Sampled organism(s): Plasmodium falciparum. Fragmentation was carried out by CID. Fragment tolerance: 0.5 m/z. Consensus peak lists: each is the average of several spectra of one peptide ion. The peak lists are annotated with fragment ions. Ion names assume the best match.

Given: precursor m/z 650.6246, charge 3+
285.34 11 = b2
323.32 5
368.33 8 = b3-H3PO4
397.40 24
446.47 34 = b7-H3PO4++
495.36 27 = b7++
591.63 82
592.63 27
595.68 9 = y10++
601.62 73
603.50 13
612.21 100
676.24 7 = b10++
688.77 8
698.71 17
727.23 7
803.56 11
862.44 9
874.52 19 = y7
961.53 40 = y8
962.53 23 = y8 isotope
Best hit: RKT[Phospho]KS[Phospho]DISQFGYMTK - 0.70; or RKTKS[Phospho]DIS[Phospho]QFGYMTK - 0.05; or none of these - 0.25
Too few site-determining ions to place the modification firmly.